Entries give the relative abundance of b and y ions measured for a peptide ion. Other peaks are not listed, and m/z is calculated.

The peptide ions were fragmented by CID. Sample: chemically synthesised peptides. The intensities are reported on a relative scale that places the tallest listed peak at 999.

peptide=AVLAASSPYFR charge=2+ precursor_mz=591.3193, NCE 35
-----
(171.113, 22) b2
(175.119, 8) y1
(284.197, 190) b3
(322.187, 24) y2
(355.234, 253) b4
(414.206, 12) y7^2
(426.271, 398) b5
(449.725, 3) y8^2
(485.251, 37) y3
(506.267, 589) y9^2
(513.303, 280) b6
(555.801, 17) y10^2
(582.303, 999) y4
(600.335, 80) b7
(669.336, 547) y5
(697.388, 4) b8
(756.367, 811) y6
(827.405, 590) y7
(860.451, 13) b9
(898.442, 336) y8
(1007.520, 28) b10
(1011.526, 110) y9
-----

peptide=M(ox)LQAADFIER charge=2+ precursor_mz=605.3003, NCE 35
-----
(175.119, 13) y1
(261.127, 231) b2
(304.162, 152) y2
(389.185, 418) b3
(411.211, 1) y7^2
(417.246, 128) y3
(460.222, 226) b4
(475.241, 73) y8^2
(531.260, 189) b5
(564.314, 238) y4
(646.286, 96) b6
(679.341, 444) y5
(750.378, 523) y6
(793.355, 35) b7
(821.415, 999) y7
(906.439, 90) b8
(949.474, 776) y8
(1035.482, 71) b9
(1062.558, 21) y9
-----

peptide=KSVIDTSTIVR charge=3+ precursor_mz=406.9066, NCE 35
-----
(158.105, 6) b3^2
(175.119, 72) y1
(194.139, 59) y3^2
(216.134, 10) b2
(244.663, 230) y4^2
(272.160, 32) b5^2
(274.187, 514) y2
(288.179, 185) y5^2
(315.203, 27) b3
(322.684, 126) b6^2
(338.703, 91) y6^2
(366.200, 242) b7^2
(387.271, 999) y3
(416.724, 218) b8^2
(428.287, 76) b4
(452.759, 27) y8^2
(473.266, 346) b9^2
(488.319, 666) y4
(502.293, 437) y9^2
(522.800, 109) b10^2
(543.314, 144) b5
(545.809, 73) y10^2
(575.351, 132) y5
(644.361, 174) b6
(676.399, 13) y6
(731.393, 140) b7
(791.426, 3) y7
(832.441, 85) b8
(904.510, 2) y8
(945.525, 6) b9
(1003.578, 1) y9
-----

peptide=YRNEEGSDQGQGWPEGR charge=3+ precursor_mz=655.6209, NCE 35
-----
(229.622, 57) y4^2
(232.140, 54) y2
(282.132, 2) b4^2
(320.172, 8) b2
(322.661, 23) y5^2
(346.654, 2) b5^2
(351.172, 4) y6^2
(361.183, 27) y3
(375.164, 3) b6^2
(415.201, 27) y7^2
(418.680, 3) b7^2
(434.215, 9) b3
(443.712, 29) y8^2
(458.236, 999) y4
(476.194, 27) b8^2
(507.741, 68) y9^2
(540.223, 95) b9^2
(563.257, 25) b4
(565.255, 28) y10^2
(568.734, 31) b10^2
(608.771, 10) y11^2
(632.763, 341) b11^2
(637.281, 80) y12^2
(644.315, 172) y5
(661.274, 9) b12^2
(692.300, 42) b5
(701.337, 334) y6
(749.321, 17) b6
(754.313, 955) b13^2
(766.324, 2) y14^2
(802.840, 22) b14^2
(823.346, 12) y15^2
(829.395, 33) y7
(836.353, 33) b7
(867.361, 89) b15^2
(886.417, 106) y8
(895.872, 19) b16^2
(901.396, 9) y16^2
(951.380, 58) b8
(1014.475, 12) y9
(1079.439, 48) b9
(1129.502, 5) y10
(1136.460, 24) b10
(1264.519, 8) b11
(1273.556, 1) y12
(1321.540, 13) b12
(1507.620, 30) b13
-----

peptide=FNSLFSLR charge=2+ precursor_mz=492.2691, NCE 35
-----
(175.119, 28) y1
(262.119, 497) b2
(288.203, 44) y2
(318.197, 1) y5^2
(349.151, 114) b3
(361.713, 7) y6^2
(375.235, 299) y3
(418.735, 42) y7^2
(462.235, 111) b4
(522.303, 843) y4
(609.303, 57) b5
(635.388, 244) y5
(696.335, 13) b6
(722.420, 999) y6
(809.419, 13) b7
(836.462, 58) y7
-----

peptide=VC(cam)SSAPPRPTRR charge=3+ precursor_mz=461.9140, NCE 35
-----
(175.119, 10) y1
(260.106, 154) b2
(265.164, 1) y4^2
(331.220, 3) y2
(343.214, 5) y5^2
(347.138, 21) b3
(391.741, 5) y6^2
(432.268, 23) y3
(434.170, 14) b4
(440.267, 211) y7^2
(475.786, 67) y8^2
(476.737, 21) b9^2
(505.208, 23) b5
(519.302, 81) y9^2
(527.261, 17) b10^2
(529.320, 13) y4
(562.818, 999) y10^2
(605.311, 7) b11^2
(642.833, 87) y11^2
(782.474, 1) y6
(950.564, 3) y8
(952.467, 2) b9
-----